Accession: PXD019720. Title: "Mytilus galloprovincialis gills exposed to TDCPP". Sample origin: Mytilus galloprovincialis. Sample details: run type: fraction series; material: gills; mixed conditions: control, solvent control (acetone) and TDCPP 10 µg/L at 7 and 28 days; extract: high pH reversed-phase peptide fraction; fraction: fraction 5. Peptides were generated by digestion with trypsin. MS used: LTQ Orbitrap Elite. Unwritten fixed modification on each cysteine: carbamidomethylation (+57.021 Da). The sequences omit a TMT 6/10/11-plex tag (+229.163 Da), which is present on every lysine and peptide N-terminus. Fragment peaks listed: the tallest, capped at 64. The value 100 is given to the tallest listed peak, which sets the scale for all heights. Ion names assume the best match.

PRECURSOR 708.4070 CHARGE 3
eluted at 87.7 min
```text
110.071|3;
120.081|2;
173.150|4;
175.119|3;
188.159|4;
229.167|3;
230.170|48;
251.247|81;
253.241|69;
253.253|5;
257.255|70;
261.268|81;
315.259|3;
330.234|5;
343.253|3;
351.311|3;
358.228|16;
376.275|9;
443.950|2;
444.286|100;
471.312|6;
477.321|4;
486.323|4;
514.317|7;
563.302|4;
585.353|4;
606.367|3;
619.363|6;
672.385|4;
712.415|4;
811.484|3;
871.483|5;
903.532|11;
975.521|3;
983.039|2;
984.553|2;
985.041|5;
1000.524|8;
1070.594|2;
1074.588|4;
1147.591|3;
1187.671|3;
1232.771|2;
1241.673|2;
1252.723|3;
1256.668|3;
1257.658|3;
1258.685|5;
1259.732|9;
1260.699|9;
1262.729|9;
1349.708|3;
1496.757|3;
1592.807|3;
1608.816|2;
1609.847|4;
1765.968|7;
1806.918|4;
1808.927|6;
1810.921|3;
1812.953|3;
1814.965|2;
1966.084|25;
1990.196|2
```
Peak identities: {"376.28": "y1 +K", "619.36": "y3 +NE", "1252.72": "y6 +EFK", "1765.97": "y11", "358.23": "b1 +Q", "471.31": "b2 +L", "585.35": "b3 +N", "672.39": "b4 +S", "871.48": "b6 +AQ", "1000.52": "b7 +E", "1147.59": "b8 +F", "330.23": "a1", "120.08": "immonium F", "230.17": "tag ion"}
Candidates:
1) QLNSAQEFKNEK 0.90
Modifications: only the fixed ones
Formula: C85[13C]12H158N21[15N]3O28
Cleavages seen: 9 of 11
Protein: DnaJ homolog subfamily C member 3 (MGAL_10B059876, A0A8B6BPW4)
Residues: 269-280
Protein's organism: Mytilus galloprovincialis